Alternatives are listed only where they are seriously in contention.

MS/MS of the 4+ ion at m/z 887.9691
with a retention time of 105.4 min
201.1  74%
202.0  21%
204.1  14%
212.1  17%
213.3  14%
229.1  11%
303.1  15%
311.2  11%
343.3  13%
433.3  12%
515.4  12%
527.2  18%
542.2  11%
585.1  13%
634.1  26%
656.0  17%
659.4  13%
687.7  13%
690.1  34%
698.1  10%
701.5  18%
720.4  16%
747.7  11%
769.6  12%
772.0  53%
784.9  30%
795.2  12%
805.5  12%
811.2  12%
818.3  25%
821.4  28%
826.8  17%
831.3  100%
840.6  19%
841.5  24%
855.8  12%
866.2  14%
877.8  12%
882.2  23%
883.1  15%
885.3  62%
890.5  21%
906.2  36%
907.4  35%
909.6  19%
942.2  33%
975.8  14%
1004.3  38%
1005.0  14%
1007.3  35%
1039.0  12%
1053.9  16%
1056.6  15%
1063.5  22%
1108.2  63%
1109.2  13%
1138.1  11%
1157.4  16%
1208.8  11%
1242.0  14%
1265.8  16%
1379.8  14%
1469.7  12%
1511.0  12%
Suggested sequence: DIPNVSEEALKNLDEAGIVYIGAEVHAGDILVGK
Certainty: 0.98
Chemical formula: C157H254N40O53
Calculated mass: 3547.8410 Da
Precursor mass error: +1.8 ppm
Explained intensity: 23%
Taxon: Methylorubrum extorquens
Observed mass: 3547.847 Da
Ions assigned: 201.1 (a2), 906.2 (y18²⁺), 690.1 (y14²⁺), 1063.5 (y21²⁺), 909.6 (y9), 701.5 (y7), 656.0 (b12²⁺), 1265.8 (y13), 303.1 (y3), 1005.0 (b19²⁺), 204.1 (y2), 1511.0 (b29²⁺), 877.8 (y17²⁺), 1208.8 (y12), 229.1 (b2)

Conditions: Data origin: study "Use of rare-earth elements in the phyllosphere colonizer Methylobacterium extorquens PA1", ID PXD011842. Sample species: Methylorubrum extorquens PA1. The proteins were cleaved with trypsin. The instrument was Orbitrap Fusion, and the fragmentation method was HCD. Fragment masses are of low resolution, good to about 0.5 m/z.